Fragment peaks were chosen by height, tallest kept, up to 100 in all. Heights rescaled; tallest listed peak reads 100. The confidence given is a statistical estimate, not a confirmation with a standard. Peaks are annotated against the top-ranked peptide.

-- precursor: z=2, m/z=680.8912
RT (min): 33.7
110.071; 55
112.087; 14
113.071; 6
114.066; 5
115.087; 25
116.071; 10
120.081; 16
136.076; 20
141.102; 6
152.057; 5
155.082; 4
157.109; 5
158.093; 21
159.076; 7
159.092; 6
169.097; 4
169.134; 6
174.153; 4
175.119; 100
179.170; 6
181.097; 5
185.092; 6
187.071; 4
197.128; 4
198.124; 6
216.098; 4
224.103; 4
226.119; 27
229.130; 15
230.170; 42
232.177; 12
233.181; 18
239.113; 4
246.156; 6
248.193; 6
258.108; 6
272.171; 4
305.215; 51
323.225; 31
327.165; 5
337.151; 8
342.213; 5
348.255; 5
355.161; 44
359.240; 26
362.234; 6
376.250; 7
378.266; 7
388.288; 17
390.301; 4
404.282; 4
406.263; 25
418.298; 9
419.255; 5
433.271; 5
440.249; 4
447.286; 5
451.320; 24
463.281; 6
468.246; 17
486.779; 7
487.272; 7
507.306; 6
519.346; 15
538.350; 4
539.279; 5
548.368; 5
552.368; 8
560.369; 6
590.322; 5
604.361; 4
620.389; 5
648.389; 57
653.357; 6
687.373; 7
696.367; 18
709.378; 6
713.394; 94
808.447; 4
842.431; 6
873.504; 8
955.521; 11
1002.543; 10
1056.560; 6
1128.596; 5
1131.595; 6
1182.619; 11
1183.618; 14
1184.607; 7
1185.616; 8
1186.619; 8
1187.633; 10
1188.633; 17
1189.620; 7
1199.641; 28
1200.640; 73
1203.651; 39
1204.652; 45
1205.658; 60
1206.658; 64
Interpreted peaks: 175.12: y1, 713.39: y6, 648.39: b3, 305.22: intact tag, 355.16: internal EPQ, 359.24: y3, 406.26: b1, 158.09: y1-NH3, 696.37: y6-NH3, 468.25: internal LEPQ, 519.35: b2, 229.13: y2-NH3, 112.09: imm R-NH3, 955.52: y8, 1002.54: b6, 337.15: internal EPQ-H2O, 873.50: b5, 378.27: a1, 842.43: y7, 246.16: y2, 620.39: a3, 539.28: internal PQELA, 342.21: y3-NH3, 157.11: y1-H2O
Top hit: [TMTpro]-TLEPQELAR
Est. probability: 99%
Elemental formula: C53[13C]7H102N14[15N]2O19
Calculated mass: 1359.7683 Da
Intensity explained: 37%
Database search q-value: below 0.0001
Protein: Ataxin-2-like protein (ATXN2L, Q8WWM7)
Protein's organism: Homo sapiens
Observed mass: 1359.768 Da
Residues the ladder does not order: P4-Q5

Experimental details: Sample species: Homo sapiens. Conditions of this sample: strain: LNCaP; material: nuclear lysate. The protein sample was treated with trypsin for digestion. Fragmentation by HCD; spectra measured on Orbitrap Exploris 480.